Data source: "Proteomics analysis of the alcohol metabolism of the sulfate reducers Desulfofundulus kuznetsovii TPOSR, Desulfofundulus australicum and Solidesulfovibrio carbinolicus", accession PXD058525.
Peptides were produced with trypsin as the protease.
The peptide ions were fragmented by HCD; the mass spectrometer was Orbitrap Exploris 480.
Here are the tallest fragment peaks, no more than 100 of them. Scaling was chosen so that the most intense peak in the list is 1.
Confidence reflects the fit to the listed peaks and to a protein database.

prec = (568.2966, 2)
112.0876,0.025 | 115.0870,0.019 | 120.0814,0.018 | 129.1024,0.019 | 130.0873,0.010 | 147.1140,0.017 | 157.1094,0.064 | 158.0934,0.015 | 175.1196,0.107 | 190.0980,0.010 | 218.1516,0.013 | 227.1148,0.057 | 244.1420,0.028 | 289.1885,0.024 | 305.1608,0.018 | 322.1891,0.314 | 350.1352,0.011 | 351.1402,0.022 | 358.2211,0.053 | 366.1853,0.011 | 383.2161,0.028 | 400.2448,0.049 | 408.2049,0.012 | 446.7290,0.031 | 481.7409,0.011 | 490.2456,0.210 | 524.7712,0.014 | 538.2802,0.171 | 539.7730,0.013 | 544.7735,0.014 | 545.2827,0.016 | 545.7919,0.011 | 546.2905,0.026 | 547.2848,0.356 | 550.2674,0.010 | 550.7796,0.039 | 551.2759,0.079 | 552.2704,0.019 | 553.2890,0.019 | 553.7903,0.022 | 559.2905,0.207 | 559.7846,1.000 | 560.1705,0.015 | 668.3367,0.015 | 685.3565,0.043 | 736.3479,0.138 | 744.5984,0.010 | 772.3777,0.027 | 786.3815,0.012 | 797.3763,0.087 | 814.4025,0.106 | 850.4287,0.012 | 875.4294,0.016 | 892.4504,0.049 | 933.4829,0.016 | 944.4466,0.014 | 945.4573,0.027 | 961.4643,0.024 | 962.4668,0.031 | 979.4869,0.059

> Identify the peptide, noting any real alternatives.
SRRPMGEFR - 0.99

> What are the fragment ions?
559.7846 = parent-NH3^2, 322.1891 = y2, 490.2456 = y4-H2O, 559.2905 = parent-H2O^2, 736.3479 = y6, 175.1196 = y1, 814.4025 = b7, 797.3763 = b7-NH3, 157.1094 = y1-H2O, 227.1148 = b2-NH3, 400.2448 = b3, 892.4504 = y7, 685.3565 = b6, 446.7290 = y7^2, 244.1420 = b2, 383.2161 = b3-NH3, 112.0876 = immonium R-NH3, 961.4643 = b8, 305.1608 = y2-NH3, 120.0814 = immonium F, 875.4294 = y7-NH3, 933.4829 = a8, 158.0934 = y1-NH3, 668.3367 = b6-NH3, 944.4466 = b8-NH3

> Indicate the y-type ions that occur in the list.
y1, y2, y6 and y7.

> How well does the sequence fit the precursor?
Using the theoretical m/z of 568.2931, one obtains an error of +6.2 ppm.

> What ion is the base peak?
That's parent-NH3^2 at m/z 559.7846, in other words the whole peptide after loss of ammonia.

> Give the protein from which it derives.
Pyridine nucleotide-disulfide oxidoreductase (C3Y92_19830, A0A4P6HQF6, Solidesulfovibrio carbinolicus), residues 258 to 266.